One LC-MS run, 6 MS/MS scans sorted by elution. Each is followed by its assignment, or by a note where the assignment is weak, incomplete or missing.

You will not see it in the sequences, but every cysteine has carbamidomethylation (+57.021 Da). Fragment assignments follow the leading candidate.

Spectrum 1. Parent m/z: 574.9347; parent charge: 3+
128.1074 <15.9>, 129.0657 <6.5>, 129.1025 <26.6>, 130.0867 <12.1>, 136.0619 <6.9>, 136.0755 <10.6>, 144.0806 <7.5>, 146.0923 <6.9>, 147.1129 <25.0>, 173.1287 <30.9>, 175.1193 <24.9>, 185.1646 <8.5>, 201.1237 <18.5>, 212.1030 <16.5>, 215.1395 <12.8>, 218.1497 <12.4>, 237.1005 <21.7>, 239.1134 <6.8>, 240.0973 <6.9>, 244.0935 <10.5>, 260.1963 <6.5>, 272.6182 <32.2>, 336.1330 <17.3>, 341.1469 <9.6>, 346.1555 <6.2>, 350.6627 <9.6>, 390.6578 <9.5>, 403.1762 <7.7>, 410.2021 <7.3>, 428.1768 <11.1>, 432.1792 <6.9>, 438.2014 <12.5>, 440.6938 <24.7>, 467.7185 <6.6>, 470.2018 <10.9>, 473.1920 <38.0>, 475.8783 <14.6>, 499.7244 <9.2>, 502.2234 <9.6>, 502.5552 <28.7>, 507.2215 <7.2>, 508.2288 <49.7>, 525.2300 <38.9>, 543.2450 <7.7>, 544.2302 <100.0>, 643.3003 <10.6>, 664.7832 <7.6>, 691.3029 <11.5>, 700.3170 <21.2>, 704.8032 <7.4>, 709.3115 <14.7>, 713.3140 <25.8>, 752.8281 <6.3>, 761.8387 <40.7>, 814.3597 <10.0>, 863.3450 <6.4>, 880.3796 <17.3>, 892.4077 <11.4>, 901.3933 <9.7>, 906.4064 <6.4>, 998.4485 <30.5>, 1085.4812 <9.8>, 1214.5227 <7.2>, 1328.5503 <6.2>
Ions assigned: no ion series assigned
Peptide: unassigned

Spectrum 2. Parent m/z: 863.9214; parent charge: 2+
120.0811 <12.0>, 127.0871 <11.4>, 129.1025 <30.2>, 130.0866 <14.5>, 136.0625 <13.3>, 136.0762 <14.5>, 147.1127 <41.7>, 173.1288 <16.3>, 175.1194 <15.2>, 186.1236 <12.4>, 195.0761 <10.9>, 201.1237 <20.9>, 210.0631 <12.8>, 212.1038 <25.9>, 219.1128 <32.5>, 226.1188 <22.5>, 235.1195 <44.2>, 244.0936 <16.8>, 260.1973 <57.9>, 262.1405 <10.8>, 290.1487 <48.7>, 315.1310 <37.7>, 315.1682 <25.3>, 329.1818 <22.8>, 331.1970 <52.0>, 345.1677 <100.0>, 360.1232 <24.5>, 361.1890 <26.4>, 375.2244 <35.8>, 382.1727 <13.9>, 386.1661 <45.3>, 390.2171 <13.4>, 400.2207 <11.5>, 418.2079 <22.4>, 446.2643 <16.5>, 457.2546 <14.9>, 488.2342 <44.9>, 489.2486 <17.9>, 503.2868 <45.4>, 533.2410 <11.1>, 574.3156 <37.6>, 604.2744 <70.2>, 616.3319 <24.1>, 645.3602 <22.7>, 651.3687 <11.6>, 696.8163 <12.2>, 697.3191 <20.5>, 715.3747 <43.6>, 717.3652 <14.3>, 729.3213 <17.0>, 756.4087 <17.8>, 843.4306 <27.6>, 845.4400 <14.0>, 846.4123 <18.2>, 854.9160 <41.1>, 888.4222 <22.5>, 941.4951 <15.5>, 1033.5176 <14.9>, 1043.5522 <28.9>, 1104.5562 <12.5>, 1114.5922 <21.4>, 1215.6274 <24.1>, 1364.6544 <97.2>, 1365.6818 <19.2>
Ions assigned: 175.1194 = y1 +R, 457.2546 = y4 +PAN, 756.4087 = y7 +P(ox)SV, 941.4951 = y10 +GGA, 1104.5562 = y11 +Y, 1364.6544 = y13 +PY, 235.1195 = b2 +HP, 345.1677 = b3-H2O, 854.9160 = prec-H2O(2+), 136.0762 = Imm-Y
Peptide: HPQPYYGGAP(ox)SVPANR
Conf.: 35%

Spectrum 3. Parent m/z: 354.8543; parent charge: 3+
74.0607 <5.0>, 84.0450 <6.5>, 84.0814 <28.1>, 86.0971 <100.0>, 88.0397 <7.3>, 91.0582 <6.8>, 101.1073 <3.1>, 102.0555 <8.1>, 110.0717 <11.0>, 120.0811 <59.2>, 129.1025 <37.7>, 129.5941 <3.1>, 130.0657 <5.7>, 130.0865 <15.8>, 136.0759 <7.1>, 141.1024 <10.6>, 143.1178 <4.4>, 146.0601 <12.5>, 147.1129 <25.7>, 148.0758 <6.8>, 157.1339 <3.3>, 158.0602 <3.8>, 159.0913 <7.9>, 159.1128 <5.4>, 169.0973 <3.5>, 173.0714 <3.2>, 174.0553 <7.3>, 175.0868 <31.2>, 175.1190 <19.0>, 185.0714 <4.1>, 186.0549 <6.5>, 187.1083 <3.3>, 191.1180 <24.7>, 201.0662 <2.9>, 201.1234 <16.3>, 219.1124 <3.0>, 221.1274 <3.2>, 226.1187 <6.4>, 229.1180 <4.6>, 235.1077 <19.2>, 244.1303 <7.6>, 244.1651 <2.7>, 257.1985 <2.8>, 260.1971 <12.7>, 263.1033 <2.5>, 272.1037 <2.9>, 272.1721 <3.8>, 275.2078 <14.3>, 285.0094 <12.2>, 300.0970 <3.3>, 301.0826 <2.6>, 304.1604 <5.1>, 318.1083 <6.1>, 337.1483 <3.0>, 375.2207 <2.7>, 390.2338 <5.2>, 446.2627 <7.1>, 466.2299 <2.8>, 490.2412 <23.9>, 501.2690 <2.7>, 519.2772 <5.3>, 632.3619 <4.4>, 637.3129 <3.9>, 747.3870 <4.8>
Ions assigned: 147.1129 = y1 +K, 74.0607 = y1(2+), 275.2078 = y2 +K, 390.2338 = y3 +D, 519.2772 = y4 +E, 632.3619 = y5 +L, 747.3870 = y6 +D, 129.1025 = y1-H2O, 130.0865 = y1-NH3, 257.1985 = y2-H2O, 129.5941 = y2-NH3(2+), 187.1083 = y3-NH3(2+), 501.2690 = y4-H2O, 466.2299 = y7-H2O(2+), 84.0450 = Imm-E-H2O, 84.0814 = Imm-K-NH3, 86.0971 = Imm-L/I, 88.0397 = Imm-D, 101.1073 = Imm-K, 102.0555 = Imm-E, 159.0913 = Imm-W
Peptide: IW(ox)DLEDKK
Conf.: 65%
Also possible: LW(ox)DLEDKK 10%

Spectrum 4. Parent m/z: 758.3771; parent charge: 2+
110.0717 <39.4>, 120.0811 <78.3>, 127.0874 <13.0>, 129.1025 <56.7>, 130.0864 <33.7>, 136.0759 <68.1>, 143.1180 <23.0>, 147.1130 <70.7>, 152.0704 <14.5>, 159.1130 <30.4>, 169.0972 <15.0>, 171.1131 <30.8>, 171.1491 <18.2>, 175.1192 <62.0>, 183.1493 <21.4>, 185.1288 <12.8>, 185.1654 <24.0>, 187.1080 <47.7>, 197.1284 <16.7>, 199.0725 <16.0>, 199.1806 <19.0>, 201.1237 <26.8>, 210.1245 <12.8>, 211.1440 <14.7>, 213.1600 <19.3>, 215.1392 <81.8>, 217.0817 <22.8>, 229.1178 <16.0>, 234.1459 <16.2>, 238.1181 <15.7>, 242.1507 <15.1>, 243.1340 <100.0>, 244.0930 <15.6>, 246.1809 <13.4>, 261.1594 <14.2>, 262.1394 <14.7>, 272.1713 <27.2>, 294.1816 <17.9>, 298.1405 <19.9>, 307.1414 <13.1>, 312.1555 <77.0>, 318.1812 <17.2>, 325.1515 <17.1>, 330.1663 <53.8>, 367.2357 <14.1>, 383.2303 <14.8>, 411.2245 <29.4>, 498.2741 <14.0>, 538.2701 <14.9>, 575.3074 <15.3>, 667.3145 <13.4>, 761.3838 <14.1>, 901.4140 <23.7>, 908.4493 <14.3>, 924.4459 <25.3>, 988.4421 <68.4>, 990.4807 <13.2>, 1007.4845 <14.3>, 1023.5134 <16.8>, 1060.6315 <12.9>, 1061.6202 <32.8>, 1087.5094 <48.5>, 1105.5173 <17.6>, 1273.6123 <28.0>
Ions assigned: 175.1192 = y1 +R, 538.2701 = y4 +SIM(diox), 667.3145 = y5 +E, 901.4140 = y7 +SF, 988.4421 = y8 +S, 1087.5094 = y9 +V, 1273.6123 = y11 +SV, 243.1340 = b2 +LE, 330.1663 = b3 +S, 312.1555 = b3-H2O, 411.2245 = b4-H2O, 215.1392 = a2, 120.0811 = Imm-F
Peptide: LESVVSSFESIM(diox)R
Conf.: 85%
Intensity explained: 38%
Order not fixed by the main ion series: L1-E2, S7-F8, S10-M12

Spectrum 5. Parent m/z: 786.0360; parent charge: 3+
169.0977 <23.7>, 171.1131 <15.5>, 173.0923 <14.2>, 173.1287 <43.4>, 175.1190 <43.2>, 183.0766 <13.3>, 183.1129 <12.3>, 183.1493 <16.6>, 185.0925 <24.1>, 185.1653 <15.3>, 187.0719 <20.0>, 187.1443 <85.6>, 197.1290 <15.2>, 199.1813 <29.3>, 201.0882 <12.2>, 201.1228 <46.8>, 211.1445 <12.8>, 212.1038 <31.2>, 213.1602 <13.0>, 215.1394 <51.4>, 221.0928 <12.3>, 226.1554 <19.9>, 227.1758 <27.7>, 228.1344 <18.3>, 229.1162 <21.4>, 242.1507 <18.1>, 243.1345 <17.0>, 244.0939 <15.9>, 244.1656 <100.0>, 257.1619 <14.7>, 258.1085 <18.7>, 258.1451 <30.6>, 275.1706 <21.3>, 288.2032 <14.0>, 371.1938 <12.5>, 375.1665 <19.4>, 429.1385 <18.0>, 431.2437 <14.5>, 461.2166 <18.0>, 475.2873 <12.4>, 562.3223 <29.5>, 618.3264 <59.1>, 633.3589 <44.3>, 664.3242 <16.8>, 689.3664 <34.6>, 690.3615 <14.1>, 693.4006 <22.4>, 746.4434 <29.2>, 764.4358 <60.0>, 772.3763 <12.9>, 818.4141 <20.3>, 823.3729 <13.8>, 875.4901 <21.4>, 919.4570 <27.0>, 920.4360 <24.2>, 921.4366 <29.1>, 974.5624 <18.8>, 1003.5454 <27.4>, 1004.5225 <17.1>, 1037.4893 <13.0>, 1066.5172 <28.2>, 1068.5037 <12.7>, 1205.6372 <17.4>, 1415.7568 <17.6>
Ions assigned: 244.1656 = y2 +PK, 618.3264 = y5 +PNY, 689.3664 = y6 +A, 818.4141 = y7 +E, 919.4570 = y8 +T, 1066.5172 = y9 +F, 215.1394 = b2 +TI, 226.1554 = y2-H2O, 197.1290 = b2-H2O, 187.1443 = a2, 375.1665 = internal PNY
Peptide: TIYGYEYDGVQFTEAPNYPK picked at isotope +1
Conf.: 90%
Intensity explained: 29%
Order not fixed by the main ion series: T1-I2, Y3-Q11, P16-Y18, P19-K20

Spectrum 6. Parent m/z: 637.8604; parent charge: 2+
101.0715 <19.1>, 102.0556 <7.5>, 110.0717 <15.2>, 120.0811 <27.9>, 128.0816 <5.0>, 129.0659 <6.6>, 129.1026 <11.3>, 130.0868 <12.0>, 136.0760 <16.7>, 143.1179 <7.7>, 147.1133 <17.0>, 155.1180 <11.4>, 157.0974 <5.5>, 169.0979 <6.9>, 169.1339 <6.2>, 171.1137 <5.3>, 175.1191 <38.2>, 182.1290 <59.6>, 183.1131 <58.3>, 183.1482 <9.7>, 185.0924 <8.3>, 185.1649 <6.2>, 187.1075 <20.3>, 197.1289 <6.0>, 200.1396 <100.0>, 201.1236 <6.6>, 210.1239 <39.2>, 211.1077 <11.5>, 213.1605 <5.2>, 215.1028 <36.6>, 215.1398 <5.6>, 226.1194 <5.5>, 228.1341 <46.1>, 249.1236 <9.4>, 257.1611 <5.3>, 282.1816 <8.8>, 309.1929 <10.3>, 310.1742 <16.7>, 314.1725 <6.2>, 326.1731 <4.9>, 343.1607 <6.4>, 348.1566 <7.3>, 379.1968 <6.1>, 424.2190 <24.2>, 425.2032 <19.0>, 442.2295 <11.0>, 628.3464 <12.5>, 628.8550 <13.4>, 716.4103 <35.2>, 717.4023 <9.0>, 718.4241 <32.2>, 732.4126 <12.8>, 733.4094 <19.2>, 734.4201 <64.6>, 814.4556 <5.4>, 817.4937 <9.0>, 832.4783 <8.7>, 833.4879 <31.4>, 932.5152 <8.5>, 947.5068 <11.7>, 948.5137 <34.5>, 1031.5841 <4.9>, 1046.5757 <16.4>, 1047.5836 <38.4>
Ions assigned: 175.1191 = y1 +R, 734.4201 = y6, 833.4879 = y7 +V, 948.5137 = y8 +D, 1047.5836 = y9 +V, 228.1341 = b2 +QV, 442.2295 = b4 +VD, 257.1611 = y2-NH3, 716.4103 = y6-H2O, 210.1239 = b2-H2O, 211.1077 = b2-NH3, 309.1929 = b3-H2O, 310.1742 = b3-NH3, 424.2190 = b4-H2O, 425.2032 = b4-NH3, 101.0715 = a1, 200.1396 = a2, 628.8550 = prec-H2O(2+), 185.1649 = internal IV-CO, 187.1075 = internal VD-CO, 213.1605 = internal IV, 215.1028 = internal VD, 314.1725 = internal VVD, 348.1566 = internal P(ox)SF, 120.0811 = Imm-F
Peptide: QVVDVP(ox)SFIVR
Conf.: 70%

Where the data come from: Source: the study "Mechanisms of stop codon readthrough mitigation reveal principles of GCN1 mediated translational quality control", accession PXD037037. Species in the dataset: Caenorhabditis elegans and Homo sapiens. The digest was prepared with trypsin. Which instrument and fragmentation? Q Exactive HF and HCD.